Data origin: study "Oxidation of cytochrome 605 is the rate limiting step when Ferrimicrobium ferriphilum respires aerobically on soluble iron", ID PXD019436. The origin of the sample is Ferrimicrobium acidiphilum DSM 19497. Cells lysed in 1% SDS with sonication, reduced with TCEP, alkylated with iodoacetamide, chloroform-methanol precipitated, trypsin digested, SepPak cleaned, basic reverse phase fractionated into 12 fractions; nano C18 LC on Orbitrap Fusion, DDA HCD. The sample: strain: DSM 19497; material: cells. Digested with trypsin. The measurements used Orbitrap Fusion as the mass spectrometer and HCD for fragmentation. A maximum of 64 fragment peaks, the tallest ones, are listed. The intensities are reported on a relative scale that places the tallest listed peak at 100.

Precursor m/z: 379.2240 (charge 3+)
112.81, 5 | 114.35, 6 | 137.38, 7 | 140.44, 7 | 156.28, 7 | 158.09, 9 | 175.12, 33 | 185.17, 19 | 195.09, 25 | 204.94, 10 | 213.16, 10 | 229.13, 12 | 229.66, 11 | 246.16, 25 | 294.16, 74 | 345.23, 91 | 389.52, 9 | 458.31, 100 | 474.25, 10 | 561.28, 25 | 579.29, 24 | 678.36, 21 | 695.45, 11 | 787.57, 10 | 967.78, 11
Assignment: GHVPTSVLVAR
Estimated probability: 99%
Close rivals: none
Elemental formula: C50H86N16O14
Theoretical neutral mass: 1134.6509 Da
Matched intensity: 85%
Bonds covered: 7 of 10
Protein: Trigger factor (tig, A0A0D8FY46)
Organism: Ferrimicrobium acidiphilum
Observed mass: 1134.650 Da
Matched peaks: {"y1-NH3": 158.09, "y1": 175.12, "VL-CO internal": 185.17, "b2": 195.09, "VL internal": 213.16, "y2-NH3": 229.13, "y4^2": 229.66, "y2": 246.16, "b3": 294.16, "y3": 345.23, "y4": 458.31, "b5-H2O": 474.25, "b6-H2O": 561.28, "b6": 579.29, "b7": 678.36}